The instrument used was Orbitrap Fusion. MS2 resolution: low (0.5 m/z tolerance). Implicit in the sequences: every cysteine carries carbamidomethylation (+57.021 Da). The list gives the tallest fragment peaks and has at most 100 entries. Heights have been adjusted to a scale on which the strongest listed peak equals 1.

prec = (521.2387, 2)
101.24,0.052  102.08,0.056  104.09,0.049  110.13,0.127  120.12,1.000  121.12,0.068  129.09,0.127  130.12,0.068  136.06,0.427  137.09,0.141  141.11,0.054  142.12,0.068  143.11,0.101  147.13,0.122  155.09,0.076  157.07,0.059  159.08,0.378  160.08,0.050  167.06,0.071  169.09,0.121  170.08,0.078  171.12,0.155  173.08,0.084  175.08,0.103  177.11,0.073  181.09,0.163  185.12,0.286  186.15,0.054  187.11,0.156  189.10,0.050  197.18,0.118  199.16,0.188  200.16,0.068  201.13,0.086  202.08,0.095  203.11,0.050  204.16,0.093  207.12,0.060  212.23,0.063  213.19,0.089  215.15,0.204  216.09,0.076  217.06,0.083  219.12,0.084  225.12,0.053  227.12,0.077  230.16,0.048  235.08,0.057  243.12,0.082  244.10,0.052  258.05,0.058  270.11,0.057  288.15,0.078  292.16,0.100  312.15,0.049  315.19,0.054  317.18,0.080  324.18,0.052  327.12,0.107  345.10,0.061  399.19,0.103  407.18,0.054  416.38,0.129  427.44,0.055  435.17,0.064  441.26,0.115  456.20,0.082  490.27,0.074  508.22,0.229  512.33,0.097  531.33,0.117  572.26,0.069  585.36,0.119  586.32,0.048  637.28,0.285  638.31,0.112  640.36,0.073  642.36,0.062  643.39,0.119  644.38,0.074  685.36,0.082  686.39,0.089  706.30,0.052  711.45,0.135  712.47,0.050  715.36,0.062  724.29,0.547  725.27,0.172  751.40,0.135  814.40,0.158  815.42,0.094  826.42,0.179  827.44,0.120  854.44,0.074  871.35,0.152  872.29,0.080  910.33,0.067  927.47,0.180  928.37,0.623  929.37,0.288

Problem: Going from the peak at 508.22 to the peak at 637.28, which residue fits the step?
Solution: Here the gap is 129.06, a match for glutamate (E) with its residue mass of 129.04.

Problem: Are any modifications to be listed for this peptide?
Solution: Yes. Modification(s): a heavy SILAC label on R8.

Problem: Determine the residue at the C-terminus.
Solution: Arginine (R).

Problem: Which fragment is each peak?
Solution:
m/z 185.12: y1 +R(+10)
m/z 345.10: y2 +C
m/z 508.22: y3 +Y
m/z 637.28: y4 +E
m/z 724.29: y5 +S
m/z 871.35: y6 +F
m/z 928.37: y7 +G
m/z 171.12: b2 +LG
m/z 167.06: y1-H2O
m/z 327.12: y2-H2O
m/z 490.27: y3-H2O
m/z 706.30: y5-H2O
m/z 910.33: y7-H2O
m/z 143.11: a2
m/z 512.33: precursor-H2O++
m/z 120.12: imm F
m/z 136.06: imm Y
m/z 638.31: y4 isotope
m/z 725.27: y5 isotope
m/z 872.29: y6 isotope
m/z 929.37: y7 isotope

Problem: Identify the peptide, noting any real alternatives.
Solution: LGFSEYCR(+10)
Estimated confidence: firm

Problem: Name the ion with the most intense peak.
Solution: That's imm F at m/z 120.12, in other words the immonium ion of phenylalanine.

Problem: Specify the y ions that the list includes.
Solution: y1, y2, y3, y4, y5, y6 and y7.

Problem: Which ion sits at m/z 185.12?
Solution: That's y1 at m/z 185.12, in other words the last residue (R), charge 1+.